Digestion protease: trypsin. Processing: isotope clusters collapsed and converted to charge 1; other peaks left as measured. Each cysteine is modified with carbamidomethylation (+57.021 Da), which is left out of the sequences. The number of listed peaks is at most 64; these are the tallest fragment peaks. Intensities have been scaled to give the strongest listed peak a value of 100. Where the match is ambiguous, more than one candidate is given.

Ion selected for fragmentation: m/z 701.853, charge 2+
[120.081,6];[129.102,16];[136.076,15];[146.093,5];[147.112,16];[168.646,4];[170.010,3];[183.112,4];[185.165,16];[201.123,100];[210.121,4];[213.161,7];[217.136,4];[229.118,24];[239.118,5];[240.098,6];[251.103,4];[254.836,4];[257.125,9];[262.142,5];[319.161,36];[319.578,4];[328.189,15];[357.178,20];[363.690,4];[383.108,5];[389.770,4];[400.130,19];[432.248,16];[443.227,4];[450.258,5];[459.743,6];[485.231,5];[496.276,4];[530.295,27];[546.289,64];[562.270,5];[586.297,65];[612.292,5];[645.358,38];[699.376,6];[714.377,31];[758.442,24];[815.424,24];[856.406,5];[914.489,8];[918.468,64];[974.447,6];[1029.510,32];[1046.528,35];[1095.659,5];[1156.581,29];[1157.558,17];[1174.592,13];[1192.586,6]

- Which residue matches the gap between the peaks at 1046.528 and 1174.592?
  For a gap of 128.064, the match is glutamine (Q), with residue mass 128.059.

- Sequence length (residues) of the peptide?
  12 amino acid residues.

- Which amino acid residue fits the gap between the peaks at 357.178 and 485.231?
  Observed 128.053, residue mass 128.059, matched to glutamine (Q).

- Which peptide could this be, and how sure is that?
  {"DIQQCLVNIGDK": "almost certain"}

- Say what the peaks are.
  147.112 → y1+
262.142 → y2+
319.161 → y3+
432.248 → y4+
546.289 → y5+
645.358 → y6+
758.442 → y7+
918.468 → y8+
459.743 → y8++
1046.528 → y9+
1174.592 → y10+
229.118 → b2+
357.178 → b3+
485.231 → b4+
129.102 → y1-H2O+
1029.510 → y9-NH3+
1156.581 → y10-H2O+
1157.558 → y10-NH3+
201.123 → a2+
185.165 → int(LV-CO)
213.161 → int(LV)
257.125 → int(QQ)

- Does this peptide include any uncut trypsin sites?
  No, none.

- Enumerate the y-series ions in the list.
  y1, y2, y3, y4, y5, y6, y7, y8, y9 and y10.

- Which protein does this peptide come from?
  Probable Ufm1-specific protease 2 (SFRICE_002349, A0A2H1X1V6, Spodoptera frugiperda), residues 705 to 716; number of other genes with the same peptide: 2.